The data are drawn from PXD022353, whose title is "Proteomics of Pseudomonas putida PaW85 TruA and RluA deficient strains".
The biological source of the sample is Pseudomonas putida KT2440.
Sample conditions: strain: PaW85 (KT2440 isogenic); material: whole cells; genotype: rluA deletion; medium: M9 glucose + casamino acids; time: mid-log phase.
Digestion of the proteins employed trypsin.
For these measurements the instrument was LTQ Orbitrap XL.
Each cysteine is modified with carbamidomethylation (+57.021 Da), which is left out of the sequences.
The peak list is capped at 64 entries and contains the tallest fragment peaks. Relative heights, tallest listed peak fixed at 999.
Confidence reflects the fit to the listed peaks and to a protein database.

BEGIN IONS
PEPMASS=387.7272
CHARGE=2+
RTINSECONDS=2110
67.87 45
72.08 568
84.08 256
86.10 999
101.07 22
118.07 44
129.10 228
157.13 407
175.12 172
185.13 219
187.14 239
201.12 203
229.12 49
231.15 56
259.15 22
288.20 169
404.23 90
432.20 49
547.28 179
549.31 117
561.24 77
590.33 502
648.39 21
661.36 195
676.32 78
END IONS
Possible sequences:
#1 LASVTQR (confidence 90%)
Mods: none
Formula: C32H59N11O11
Error: +0.4 ppm
Bonds covered: 4 of 6
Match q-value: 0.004
Order taken from the database: S3-V4, T5-Q6
Assignments:
imm. L/I 86.10
imm. V 72.08
y5 590.33
a2 157.13
b2 185.13
internal-VT 201.12
y6 661.36
y1 175.12
y3 404.23
imm. Q 101.07